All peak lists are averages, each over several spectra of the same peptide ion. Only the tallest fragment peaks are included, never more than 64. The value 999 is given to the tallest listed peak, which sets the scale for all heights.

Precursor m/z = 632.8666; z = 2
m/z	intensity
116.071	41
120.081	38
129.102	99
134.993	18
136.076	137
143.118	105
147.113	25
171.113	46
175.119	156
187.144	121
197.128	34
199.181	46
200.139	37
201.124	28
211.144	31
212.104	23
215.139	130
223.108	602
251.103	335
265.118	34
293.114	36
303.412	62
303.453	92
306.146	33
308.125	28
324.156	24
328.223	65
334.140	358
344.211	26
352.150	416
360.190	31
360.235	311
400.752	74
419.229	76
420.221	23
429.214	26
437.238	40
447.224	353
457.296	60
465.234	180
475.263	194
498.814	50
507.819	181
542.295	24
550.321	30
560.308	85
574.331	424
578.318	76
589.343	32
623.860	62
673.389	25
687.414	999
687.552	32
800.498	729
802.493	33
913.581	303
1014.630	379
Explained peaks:
y1 +R 175.12
y3 +GK 360.24
y4 +D 475.26
y5 +V 574.33
y6 +L 687.41
y6^2 344.21
y7 +I 800.50
y7^2 400.75
y8 +L 913.58
y8^2 457.30
y9 +T 1014.63
y9^2 507.82
b2 +SY 251.10
b3 +T 352.15
b4 +L 465.23
b5 +I 578.32
y9-18^2 498.81
b3-18 334.14
b4-18 447.22
b5-18 560.31
b6-18 673.39
a2 223.11
a3 324.16
a4 437.24
a5 550.32
precursor-18^2 623.86
internal-TL-28 187.14
internal-TL-18 197.13
internal-TL 215.14
internal-YT 265.12
internal-TLI 328.22
imm. Y 136.08
Candidates, best first: {"SYTLILVDGKR": 0.99}
Mods: none
Theoretical neutral mass: 1263.7187 Da
Organism: Escherichia coli
Order not shown by the fragments: S1-Y2, G9-K10

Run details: Source species: Escherichia coli. Fragmentation type: HCD.